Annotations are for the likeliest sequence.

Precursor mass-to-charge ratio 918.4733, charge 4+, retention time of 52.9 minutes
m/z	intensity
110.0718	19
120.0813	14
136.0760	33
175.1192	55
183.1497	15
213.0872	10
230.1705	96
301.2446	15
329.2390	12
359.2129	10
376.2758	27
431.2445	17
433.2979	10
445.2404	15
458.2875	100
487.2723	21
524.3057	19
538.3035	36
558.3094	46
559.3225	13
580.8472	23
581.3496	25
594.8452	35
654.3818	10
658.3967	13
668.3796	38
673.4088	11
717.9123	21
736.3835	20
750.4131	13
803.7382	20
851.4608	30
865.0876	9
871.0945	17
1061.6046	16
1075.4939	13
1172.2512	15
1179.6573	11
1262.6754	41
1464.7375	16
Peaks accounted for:
175.1192	y1
750.4131	y6
851.4608	y7
1061.6046	y9
1262.6754	y12
1464.7375	y14
329.2390	b1
458.2875	b4²⁺
538.3035	b5²⁺
594.8452	b6²⁺
668.3796	b7²⁺
717.9123	b8²⁺
736.3835	b14³⁺
803.7382	b16³⁺
301.2446	a1
213.0872	internal-PD
120.0813	imm. F
136.0760	imm. Y
230.1705	tag ion
Call: (+229.16)-VNK(+229.16)DC(+57.02)IFVAW(+31.99)DRPDSDGGSPITGYLIER [long shot, 35%]
Observed mass: 3669.864 Da

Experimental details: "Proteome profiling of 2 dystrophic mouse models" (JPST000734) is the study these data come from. Origin (species): Mus musculus. Experimental condition: strain: C57BL/6 background; material: tibialis anterior muscle; health: mixed: healthy and Duchenne muscular dystrophy models; time: 80 weeks of age; multiplexed genotypes: wild type, mdx, mdx52 (3 mice each); fraction: IEF fraction 45. The protease here was trypsin. Tandem mass spectra were obtained on Q Exactive by means of HCD fragmentation.